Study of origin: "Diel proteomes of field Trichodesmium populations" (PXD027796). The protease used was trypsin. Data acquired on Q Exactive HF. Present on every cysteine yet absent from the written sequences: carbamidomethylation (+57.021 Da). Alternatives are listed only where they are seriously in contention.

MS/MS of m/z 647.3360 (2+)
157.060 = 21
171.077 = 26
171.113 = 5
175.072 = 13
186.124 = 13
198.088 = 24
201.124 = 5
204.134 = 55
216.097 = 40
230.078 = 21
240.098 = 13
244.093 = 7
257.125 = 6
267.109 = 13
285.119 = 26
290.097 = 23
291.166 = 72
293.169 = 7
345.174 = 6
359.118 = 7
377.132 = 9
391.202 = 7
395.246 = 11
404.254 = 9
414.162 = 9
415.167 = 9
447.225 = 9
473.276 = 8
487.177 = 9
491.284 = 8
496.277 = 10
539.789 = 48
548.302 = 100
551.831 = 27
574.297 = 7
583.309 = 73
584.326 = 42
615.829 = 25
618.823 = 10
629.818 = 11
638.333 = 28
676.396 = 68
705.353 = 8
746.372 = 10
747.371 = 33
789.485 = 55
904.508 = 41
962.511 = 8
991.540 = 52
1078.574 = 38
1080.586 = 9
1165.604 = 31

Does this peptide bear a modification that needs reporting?
Modifications to report: none.

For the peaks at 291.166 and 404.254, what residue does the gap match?
With a residue mass of 113.084, leucine or isoleucine (L/I) matches the gap of 113.088.

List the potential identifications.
{"GASSSDLKGSLSGK": "99%"}

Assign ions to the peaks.
548.30 is y6+, 583.31 is y12++, 291.17 is y3+, 676.40 is y7+, 789.49 is y8+, 204.13 is y2+, 991.54 is y10+, 539.79 is y11++, 904.51 is y9+, 216.10 is b3+, 1078.57 is y11+, 1165.60 is y12+, 638.33 is prec-H2O++, 285.12 is b4-H2O+, 198.09 is b3-H2O+, 290.10 is internal SSD, 157.06 is internal SS-H2O, 175.07 is internal SS, 186.12 is y2-H2O+, 395.25 is y8++, 496.28 is y10++, 746.37 is b8+, 618.82 is y13++, 404.25 is y4+, 377.13 is internal SSSD, 487.18 is b6-H2O+, 491.28 is y5+, 473.28 is y5-H2O+, 574.30 is y12-H2O++, 345.17 is internal GSLS, 201.12 is internal SL